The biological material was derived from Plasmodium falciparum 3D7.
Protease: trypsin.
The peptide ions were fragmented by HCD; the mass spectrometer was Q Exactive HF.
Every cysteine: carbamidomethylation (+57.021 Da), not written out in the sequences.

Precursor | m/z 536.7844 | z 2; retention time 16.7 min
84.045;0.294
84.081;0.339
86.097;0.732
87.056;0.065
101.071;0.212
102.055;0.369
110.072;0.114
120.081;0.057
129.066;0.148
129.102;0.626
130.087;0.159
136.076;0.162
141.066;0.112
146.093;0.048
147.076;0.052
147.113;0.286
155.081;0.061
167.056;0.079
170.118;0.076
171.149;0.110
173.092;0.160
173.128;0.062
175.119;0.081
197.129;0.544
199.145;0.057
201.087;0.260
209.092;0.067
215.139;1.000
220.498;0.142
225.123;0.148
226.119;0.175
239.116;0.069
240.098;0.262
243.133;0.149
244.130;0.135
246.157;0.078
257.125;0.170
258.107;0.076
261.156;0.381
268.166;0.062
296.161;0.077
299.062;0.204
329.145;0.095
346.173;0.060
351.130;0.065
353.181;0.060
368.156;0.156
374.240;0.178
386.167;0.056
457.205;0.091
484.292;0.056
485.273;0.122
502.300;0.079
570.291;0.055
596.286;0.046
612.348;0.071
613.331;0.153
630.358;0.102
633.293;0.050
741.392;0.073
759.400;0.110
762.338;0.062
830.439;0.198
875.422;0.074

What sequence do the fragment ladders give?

The 2+ precursor at m/z 536.7844 corresponds to a neutral mass of 1071.554 Da.

y ions, from the C-terminus, starting at water plus a proton (19.018):
y1 147.113: +128.095 = K
y2 261.156: +114.043 = N
y3 374.240: +113.084 = L/I
y4 502.300: +128.060 = Q
y5 630.358: +128.058 = Q
y6 759.400: +129.042 = E
y7 830.439: +71.039 = A
Last y ion to MH+: 242.12 = a gap that fits E + L/I, or K + N (order open)

So far the sequence reads {242.12}AEQQLNK, with masses in place of the unread parts. I and L are not distinguished.

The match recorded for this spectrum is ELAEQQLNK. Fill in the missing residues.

EL accounts for the 242.12 gap (calc. 242.127).
Peptide mass: 1071.556 Da (calculated).

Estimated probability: 0.99
Interpreted peaks:
a_2: 215.139
imm(L/I): 86.097
y_1-H2O: 129.102
y_2: 261.156
a_1: 102.055
imm(K-NH3): 84.081
imm(E-H2O): 84.045
y_1: 147.113
EQ-H2O internal: 240.098
AE internal: 201.087
imm(Q): 101.071
y_7: 830.439
y_3: 374.240
QQ internal: 257.125
AE-CO internal: 173.092
y_1-NH3: 130.087
EQQ-H2O internal: 368.156
y_5-NH3: 613.331
b_2: 243.133
b_2-H2O: 225.123
y_2-NH3: 244.130
y_4-NH3: 485.273
y_6: 759.400
y_5: 630.358
AEQ internal: 329.145
AEQQ internal: 457.205
y_4: 502.300
b_3-H2O: 296.161
EQ internal: 258.107
y_6-H2O: 741.392
imm(N): 87.056
y_4-H2O: 484.292
EQQ internal: 386.167